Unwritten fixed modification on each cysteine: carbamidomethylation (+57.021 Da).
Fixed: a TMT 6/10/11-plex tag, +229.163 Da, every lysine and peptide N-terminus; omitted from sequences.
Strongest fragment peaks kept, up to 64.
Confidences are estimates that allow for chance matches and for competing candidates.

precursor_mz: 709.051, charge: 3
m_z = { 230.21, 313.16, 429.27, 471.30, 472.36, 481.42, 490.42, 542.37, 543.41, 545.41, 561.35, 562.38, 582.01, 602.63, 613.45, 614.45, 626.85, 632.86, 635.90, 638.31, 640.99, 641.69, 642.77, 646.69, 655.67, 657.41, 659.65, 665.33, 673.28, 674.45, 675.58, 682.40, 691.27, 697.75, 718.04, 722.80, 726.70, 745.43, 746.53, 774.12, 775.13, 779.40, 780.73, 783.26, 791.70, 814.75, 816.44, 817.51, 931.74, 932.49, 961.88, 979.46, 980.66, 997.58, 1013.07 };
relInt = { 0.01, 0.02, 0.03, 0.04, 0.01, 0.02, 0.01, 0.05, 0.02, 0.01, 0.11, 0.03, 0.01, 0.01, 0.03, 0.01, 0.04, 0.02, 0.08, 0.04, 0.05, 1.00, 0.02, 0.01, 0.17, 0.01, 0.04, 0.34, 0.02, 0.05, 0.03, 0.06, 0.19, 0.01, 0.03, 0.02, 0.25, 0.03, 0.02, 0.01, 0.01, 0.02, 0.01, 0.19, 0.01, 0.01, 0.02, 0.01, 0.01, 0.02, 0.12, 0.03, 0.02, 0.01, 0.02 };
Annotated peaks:
  561.35 y3
  674.45 y4
  745.43 y5
  816.44 y6
  779.40 b4
  979.46 b6
  655.67 b9²⁺
  691.27 b10²⁺
  726.70 b11²⁺
  783.26 b12²⁺
  961.88 b13²⁺
  562.38 y3 13C
  746.53 y5 13C
  817.51 y6 13C
  980.66 b6 13C
Rank 1: CLFESLSNEAALKAN - confident
PTMs: only the fixed ones; Elemental formula: C87[13C]8H155N21[15N]2O29S; Explained intensity: 36%; Bond coverage: 7 of 14; Source protein: DNA-directed RNA polymerase III subunit RPC1 (RPO31, P04051); Taxon: Saccharomyces cerevisiae; Measured neutral mass: 2124.131 Da

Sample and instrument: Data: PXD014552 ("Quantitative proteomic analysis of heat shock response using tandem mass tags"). Species sampled: Saccharomyces cerevisiae. The sample: run type: fraction series; method: TMT 2-plex, multinotch SPS-MS3, Orbitrap Fusion; fraction: super-fraction 10. MS2 resolution: low (0.5 m/z tolerance).